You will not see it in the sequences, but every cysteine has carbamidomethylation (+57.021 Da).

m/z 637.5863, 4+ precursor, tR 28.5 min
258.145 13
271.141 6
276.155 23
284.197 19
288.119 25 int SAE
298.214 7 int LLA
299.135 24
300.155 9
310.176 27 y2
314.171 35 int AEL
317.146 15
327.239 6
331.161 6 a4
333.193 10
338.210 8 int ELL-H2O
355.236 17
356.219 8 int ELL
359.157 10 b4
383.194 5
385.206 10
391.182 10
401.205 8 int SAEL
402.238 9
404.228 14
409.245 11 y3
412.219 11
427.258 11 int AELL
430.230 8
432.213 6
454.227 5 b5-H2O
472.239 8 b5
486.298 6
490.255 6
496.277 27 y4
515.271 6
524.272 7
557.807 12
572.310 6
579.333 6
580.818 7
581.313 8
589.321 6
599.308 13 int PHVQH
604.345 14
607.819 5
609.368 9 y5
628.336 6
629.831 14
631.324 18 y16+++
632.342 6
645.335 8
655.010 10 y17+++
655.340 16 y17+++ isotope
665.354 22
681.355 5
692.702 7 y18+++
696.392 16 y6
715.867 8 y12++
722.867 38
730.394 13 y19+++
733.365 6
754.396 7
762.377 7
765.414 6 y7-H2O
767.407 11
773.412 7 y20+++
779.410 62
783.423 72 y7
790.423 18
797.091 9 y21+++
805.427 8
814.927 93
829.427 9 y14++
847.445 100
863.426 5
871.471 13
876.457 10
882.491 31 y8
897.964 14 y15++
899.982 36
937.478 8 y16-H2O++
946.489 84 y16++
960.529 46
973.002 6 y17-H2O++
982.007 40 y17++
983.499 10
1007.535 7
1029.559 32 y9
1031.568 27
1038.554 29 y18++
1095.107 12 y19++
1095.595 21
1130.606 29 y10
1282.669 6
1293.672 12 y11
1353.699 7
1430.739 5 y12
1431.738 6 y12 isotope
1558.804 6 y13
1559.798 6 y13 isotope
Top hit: ASAELLAPHVQHYTFVSSISVYK
Match probability: 0.99
Modified residues: none
Formula: C118H179N29O34
Theoretical neutral mass: 2546.3169 Da
Precursor mass error: -0.3 ppm
Matched intensity: 45%
Neutral mass: 2546.316 Da
Stretches of unproven order: A1-S2, Y22-K23

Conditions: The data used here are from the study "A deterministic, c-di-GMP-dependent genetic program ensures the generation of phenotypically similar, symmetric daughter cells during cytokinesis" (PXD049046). This sample is of Myxococcus xanthus origin. Sample conditions: material: cells; treatment: biotin 100 µM and cephalexin 35 µg/ml; time: 4 h; medium: 1% CTT liquid medium; extract: streptavidin enrichment of biotinylated proteins, on-bead tryptic digest. The proteins underwent trypsin digestion. Tandem mass spectra were obtained on Orbitrap Exploris 480 by means of HCD fragmentation.